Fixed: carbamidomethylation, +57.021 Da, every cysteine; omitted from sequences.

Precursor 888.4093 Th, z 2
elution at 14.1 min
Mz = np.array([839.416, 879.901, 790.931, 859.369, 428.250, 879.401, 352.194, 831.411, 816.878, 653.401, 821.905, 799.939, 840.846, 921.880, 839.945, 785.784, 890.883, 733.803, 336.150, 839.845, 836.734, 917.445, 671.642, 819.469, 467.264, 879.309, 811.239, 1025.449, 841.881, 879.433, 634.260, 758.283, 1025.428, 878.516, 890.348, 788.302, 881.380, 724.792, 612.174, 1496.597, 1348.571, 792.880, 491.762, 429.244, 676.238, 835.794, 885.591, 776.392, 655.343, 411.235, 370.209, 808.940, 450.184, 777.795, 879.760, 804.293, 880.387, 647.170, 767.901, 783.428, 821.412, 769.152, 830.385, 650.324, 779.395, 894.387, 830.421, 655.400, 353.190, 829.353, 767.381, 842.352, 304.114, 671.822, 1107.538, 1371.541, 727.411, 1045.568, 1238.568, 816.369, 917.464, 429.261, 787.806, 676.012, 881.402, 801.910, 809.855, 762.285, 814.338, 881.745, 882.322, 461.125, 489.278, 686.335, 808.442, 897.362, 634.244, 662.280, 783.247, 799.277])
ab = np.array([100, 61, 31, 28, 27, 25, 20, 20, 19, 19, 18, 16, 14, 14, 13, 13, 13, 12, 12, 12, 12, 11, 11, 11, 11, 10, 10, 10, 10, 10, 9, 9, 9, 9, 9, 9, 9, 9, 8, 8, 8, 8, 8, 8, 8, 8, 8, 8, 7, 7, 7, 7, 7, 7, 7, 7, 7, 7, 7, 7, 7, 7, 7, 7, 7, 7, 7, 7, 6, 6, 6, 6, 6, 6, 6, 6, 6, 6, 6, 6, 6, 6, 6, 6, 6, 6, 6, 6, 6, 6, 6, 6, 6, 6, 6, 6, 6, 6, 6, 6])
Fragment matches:
mz,ion
839.42,parent-H3PO4++
879.90,parent-NH3++
859.37,b8
428.25,y4
879.40,parent-H2O++
352.19,b4-H2O
653.40,y6
917.45,y8
819.47,y8-H3PO4
467.26,b5
1025.45,b10-H3PO4
634.26,b6
1348.57,b12
370.21,b4
767.38,y14-H3PO4++
842.35,b8-NH3
816.37,y14++
Putative peptide: GSPKPS[+79.9663]PQPS[+79.9663]PKPSPK (confidence 0.45); or GS[+79.9663]PKPSPQPS[+79.9663]PKPSPK (confidence 0.45)
Positional isomers that this scan does not fully resolve.
Protein match: Leiomodin-1 (LMOD1, P29536) | Protein positions: 507-522 | Protein's organism: Homo sapiens

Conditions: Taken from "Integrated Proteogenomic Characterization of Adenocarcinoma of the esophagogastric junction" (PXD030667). The specimen is from Homo sapiens. Protein cleavage by trypsin. These spectra were measured on autoflex.